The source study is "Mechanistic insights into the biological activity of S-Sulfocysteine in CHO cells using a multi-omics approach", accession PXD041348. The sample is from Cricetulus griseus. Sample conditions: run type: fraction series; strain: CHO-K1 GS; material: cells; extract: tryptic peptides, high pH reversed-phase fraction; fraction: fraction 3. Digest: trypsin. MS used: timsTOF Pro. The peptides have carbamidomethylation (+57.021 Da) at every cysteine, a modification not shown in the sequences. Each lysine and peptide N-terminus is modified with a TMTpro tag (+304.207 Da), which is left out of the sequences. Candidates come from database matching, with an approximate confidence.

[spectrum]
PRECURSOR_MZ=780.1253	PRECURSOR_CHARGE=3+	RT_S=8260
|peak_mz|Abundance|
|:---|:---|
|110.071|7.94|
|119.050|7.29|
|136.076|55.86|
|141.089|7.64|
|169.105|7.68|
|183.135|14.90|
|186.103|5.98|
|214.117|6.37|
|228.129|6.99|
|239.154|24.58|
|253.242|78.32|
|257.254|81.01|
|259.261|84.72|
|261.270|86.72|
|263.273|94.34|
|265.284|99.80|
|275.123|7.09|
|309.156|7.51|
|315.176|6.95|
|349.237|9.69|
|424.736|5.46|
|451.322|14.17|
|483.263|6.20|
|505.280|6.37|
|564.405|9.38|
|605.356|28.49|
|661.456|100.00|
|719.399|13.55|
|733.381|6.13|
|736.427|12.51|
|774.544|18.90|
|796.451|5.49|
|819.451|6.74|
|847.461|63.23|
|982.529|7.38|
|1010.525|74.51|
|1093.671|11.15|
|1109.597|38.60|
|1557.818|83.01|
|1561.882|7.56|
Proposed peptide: SGGVNQYVVQEVLPIK
Estimated confidence: very high, 99%
Share of listed intensity explained: 35%
Organism: Cricetulus griseus
Observed mass: 2337.354 Da
Order not shown by the fragments: S1-V4, V9-V12
What each peak is:
136.076  Imm-Y
214.117  internal GGV
451.322  y1+
564.405  y2+
605.356  b4+
661.456  y3+
719.399  b5+
774.544  y4+
847.461  b6+
982.529  a7+
1010.525  b7+
1109.597  b8+